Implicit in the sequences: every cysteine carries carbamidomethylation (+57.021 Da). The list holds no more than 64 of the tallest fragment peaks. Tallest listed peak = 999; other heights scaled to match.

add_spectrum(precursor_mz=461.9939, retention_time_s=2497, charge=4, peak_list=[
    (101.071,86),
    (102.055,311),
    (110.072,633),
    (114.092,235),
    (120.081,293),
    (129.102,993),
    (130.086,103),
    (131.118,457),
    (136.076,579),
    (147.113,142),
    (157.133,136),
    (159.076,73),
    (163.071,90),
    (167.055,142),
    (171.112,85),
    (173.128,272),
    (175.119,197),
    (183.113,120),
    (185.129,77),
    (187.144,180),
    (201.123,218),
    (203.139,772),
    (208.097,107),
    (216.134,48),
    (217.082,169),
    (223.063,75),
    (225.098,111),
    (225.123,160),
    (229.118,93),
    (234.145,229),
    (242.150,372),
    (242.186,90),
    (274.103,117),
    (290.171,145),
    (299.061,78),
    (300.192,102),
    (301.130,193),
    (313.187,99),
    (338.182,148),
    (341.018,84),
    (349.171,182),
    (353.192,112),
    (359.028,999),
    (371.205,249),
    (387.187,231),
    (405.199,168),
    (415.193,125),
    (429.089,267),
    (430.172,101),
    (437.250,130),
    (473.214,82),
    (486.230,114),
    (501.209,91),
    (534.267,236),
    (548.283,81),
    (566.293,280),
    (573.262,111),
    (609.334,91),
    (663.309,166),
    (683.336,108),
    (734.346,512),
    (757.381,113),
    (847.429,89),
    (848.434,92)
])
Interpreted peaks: 101.071: immonium Q, 102.055: immonium E, 110.072: immonium H, 129.102: y1-18, 130.086: y1-17, 136.076: immonium Y, 147.113: y1, 216.134: y2-18, 225.123: b2-17, 234.145: y2, 242.150: b2, 313.187: b3, 353.192: y3-18, 371.205: y3, 430.172: EYH internal, 501.209: AEYH internal, 534.267: y4, 663.309: y5, 734.346: y6, 847.429: y7, 848.434: y7 isotope
Plausible peptides:
* LQALKDGGGASLAEYHSK | 0.99
Mods: none
Mass error: +2.0 ppm
Matched intensity: 40%
Source protein: Apolipoprotein A-I (APOA1, A0A9L0RR06)
Organism: Equus caballus
Order not shown by the fragments: L1-Q2, L4-S11

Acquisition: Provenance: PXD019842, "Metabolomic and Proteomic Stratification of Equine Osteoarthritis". Taxon: Equus caballus. The sample: material: synovial fluid; extract: ProteoMiner depleted. Peptides were generated by digestion with trypsin. Tandem mass spectra were obtained on Q Exactive.